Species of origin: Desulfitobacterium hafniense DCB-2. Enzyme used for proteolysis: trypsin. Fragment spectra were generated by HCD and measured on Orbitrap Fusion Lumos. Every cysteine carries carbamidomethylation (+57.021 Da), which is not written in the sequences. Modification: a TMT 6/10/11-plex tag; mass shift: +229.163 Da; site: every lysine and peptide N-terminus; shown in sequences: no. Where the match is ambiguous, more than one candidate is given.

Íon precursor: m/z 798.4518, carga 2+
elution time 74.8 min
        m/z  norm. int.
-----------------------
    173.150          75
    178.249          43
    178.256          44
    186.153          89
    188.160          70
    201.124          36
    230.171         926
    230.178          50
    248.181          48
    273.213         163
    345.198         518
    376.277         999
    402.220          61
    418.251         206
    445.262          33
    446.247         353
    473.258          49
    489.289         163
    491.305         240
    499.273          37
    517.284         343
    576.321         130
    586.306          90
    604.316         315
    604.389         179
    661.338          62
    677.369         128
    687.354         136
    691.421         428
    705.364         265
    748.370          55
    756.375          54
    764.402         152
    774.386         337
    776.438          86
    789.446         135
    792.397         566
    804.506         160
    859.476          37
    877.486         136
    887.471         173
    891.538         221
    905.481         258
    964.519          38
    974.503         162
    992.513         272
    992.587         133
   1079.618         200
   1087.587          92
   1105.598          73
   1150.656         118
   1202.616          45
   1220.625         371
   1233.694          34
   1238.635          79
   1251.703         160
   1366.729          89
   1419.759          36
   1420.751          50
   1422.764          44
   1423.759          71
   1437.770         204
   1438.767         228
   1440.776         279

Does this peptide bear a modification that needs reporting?
The answer is no.

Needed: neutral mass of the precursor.
A neutral mass of 1594.889 Da follows from (m/z − 1.00728) × 2.

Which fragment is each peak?
376.277 -> y1; 491.305 -> y2; 604.389 -> y3; 691.421 -> y4; 804.506 -> y5; 891.538 -> y6; 992.587 -> y7; 1079.618 -> y8; 1150.656 -> y9; 1251.703 -> y10; 345.198 -> b1; 446.247 -> b2; 517.284 -> b3; 604.316 -> b4; 705.364 -> b5; 792.397 -> b6; 905.481 -> b7; 992.513 -> b8; 1105.598 -> b9; 1220.625 -> b10; 1233.694 -> y10-H2O; 499.273 -> b3-H2O; 586.306 -> b4-H2O; 687.354 -> b5-H2O; 774.386 -> b6-H2O; 887.471 -> b7-H2O; 974.503 -> b8-H2O; 1087.587 -> b9-H2O; 1202.616 -> b10-H2O; 418.251 -> a2; 489.289 -> a3; 576.321 -> a4; 677.369 -> a5; 764.402 -> a6; 877.486 -> a7; 964.519 -> a8; 789.446 -> precursor-H2O++; 201.124 -> internal SI; 230.171 -> cleaved tag

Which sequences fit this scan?
DTASTSISLDK
Chance of being right: 99%

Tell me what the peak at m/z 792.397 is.
Ion b6 is the peak at m/z 792.397: the first 6 residues (DTASTS), charge 1+.

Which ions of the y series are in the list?
y1, y2, y3, y4, y5, y6, y7, y8, y9 and y10.

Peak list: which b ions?
b1, b2, b3, b4, b5, b6, b7, b8, b9 and b10.